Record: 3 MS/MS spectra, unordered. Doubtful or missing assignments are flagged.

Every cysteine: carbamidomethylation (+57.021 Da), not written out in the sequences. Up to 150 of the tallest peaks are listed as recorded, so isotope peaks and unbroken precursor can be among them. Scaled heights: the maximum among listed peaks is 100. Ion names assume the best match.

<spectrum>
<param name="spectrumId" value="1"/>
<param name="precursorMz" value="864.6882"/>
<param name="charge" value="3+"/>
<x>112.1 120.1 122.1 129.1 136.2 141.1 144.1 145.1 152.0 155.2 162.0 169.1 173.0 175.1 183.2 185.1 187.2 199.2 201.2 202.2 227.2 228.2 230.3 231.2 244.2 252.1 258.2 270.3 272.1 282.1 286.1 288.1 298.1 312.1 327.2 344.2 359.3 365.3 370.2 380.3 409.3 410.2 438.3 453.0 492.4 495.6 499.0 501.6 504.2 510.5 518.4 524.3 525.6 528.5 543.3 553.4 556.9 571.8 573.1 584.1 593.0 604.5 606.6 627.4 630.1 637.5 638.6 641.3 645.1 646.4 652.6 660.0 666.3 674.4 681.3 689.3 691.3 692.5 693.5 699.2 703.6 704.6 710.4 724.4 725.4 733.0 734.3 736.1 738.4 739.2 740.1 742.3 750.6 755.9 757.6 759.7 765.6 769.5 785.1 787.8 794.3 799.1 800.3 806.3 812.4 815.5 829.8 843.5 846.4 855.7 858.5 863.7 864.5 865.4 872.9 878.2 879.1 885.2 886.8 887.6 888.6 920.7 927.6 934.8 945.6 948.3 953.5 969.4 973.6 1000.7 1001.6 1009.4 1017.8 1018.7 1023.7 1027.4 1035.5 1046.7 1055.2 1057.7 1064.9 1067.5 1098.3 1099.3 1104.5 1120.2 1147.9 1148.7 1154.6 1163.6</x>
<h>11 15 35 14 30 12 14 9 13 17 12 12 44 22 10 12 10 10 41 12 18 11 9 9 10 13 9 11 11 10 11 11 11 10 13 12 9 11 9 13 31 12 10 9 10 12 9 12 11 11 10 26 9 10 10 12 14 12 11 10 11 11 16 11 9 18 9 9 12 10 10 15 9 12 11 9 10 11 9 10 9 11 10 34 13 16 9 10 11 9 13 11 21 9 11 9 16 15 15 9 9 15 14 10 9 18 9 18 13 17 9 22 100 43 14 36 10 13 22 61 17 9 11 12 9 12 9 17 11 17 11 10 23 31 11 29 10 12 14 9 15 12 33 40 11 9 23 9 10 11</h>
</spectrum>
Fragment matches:
175.1: y(1)
409.3: y(3)
524.3: y(4)
637.5: y(5)
724.4: y(6)
887.6: y(7)
1000.7: y(8)
750.6: y(12)++
201.2: b(2)
288.1: b(3)
878.2: y(15)-H3PO4++
183.2: b(2)-H2O
327.2: b(4)-H2O
691.3: b(13)-H3PO4++
173.0: a(2) or b(4)++
136.2: Y immonium
410.2: y(3) 13C
638.6: y(5) 13C
725.4: y(6) 13C
888.6: y(7) 13C
1001.6: y(8) 13C
Peptide matches:
#1 AESGDS[Phospho]LGS[Phospho]EDRDLLYSIDAYR [0.85]
#2 AES[Phospho]GDS[Phospho]LGSEDRDLLYSIDAYR [0.10]
#3 AES[Phospho]GDSLGS[Phospho]EDRDLLYSIDAYR [0.05]
Too few site-determining ions to place the modification firmly.
PTMs: phosphorylation on S6 and phosphorylation on S9
Monoisotopic mass: 2591.0466 Da
Protein match: Anillin (ANLN, Q9NQW6)

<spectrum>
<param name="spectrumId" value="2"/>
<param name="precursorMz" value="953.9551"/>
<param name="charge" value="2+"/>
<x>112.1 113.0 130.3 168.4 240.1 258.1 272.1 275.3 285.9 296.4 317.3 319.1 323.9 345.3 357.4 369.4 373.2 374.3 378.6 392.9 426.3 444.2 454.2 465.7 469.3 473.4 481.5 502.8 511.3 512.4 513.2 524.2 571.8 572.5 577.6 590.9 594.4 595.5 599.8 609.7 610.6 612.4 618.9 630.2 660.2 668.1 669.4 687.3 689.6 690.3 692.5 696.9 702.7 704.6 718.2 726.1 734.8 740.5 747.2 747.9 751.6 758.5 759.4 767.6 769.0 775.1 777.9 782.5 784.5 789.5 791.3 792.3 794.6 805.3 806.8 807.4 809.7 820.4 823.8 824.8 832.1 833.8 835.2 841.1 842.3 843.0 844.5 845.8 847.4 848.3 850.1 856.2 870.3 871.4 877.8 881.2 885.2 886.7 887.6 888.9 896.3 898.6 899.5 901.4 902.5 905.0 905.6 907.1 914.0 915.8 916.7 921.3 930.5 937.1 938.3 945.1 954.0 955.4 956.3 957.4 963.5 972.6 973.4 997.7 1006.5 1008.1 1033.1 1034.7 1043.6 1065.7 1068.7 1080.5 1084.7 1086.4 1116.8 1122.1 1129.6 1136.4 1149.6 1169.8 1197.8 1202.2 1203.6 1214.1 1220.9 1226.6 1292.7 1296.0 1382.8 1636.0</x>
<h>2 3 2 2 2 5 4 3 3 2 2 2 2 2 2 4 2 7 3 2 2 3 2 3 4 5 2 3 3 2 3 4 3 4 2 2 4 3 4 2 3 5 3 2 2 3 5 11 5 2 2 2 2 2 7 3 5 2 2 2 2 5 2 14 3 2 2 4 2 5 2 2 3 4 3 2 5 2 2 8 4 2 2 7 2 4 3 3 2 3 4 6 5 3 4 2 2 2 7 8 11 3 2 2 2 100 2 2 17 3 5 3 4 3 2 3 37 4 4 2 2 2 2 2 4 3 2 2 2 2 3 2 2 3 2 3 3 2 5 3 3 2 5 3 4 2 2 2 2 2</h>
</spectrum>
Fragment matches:
275.3: y(2)
374.3: y(3)
687.3: y(6)
758.5: y(7)
612.4: b(5)
767.6: b(13)++
258.1: y(2)-NH3
1068.7: y(10)-H3PO4
594.4: b(5)-H2O
1203.6: b(10)-NH3
469.3: a(4)
905.0: precursor-H3PO4++
759.4: y(7) 13C
Peptide matches:
#1 RRPSDENT[Phospho]IAPSEVQK [0.80]
#2 RRPS[Phospho]DENTIAPSEVQK [0.15]
Too few site-determining ions to place the modification firmly.
Protein match: Liprin-beta-1 (PPFIBP1, Q86W92)

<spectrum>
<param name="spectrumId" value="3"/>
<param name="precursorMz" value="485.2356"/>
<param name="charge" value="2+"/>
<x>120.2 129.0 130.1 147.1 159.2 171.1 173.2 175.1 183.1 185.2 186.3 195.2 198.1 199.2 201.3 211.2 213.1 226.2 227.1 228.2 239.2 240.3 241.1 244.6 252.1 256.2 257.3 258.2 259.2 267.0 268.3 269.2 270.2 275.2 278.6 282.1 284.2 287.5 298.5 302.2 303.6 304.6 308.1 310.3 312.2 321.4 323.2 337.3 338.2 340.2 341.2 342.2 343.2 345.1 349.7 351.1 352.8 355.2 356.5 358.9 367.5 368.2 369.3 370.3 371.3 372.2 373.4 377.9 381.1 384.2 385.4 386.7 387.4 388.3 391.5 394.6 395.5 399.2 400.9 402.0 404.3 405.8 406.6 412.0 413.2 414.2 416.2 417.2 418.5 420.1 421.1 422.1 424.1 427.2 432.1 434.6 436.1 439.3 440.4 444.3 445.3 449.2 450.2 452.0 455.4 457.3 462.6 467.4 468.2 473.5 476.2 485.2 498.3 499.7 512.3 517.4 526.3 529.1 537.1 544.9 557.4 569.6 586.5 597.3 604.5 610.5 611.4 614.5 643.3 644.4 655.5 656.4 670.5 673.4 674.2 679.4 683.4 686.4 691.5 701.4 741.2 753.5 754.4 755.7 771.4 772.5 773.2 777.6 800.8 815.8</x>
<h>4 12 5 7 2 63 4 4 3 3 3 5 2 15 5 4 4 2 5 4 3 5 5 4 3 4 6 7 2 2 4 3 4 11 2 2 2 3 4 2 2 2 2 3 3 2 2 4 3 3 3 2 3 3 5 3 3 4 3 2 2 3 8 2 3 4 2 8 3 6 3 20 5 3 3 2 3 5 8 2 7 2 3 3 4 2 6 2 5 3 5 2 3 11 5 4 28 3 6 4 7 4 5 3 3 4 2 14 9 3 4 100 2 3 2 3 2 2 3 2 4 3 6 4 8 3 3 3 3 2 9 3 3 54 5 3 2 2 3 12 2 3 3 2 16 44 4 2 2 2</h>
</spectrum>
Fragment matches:
147.1: y(1)
275.2: y(2)
404.3: y(3)
517.4: y(4)
604.5: y(5)
771.4: y(6)
199.2: b(2)
258.2: y(2)-NH3
673.4: y(6)-H3PO4
772.5: y(7)-H3PO4
268.3: b(3)-H3PO4
355.2: b(4)-H3PO4
597.3: b(6)-H3PO4
171.1: a(2)
386.7: y(6)++ or y(7)-H3PO4++
436.1: precursor-H3PO4++
674.2: y(6)-H3PO4 13C
Peptide matches:
#1 VVS[Phospho]SIEQK [0.75]
#2 VVSS[Phospho]IEQK [0.20]
Too few site-determining ions to place the modification firmly.
Protein match: 14-3-3 protein zeta/delta (YWHAZ, P63104)

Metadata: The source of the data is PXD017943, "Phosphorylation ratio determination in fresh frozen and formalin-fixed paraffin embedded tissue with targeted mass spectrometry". The biological material was derived from Homo sapiens. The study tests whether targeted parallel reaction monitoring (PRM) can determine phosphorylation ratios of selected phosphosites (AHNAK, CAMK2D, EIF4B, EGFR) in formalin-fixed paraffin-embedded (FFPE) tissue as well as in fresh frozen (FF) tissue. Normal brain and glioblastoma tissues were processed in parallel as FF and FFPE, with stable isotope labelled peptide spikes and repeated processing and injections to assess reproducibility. MS instrument: Orbitrap Fusion Lumos. Fragment masses are of low resolution, good to about 0.5 m/z.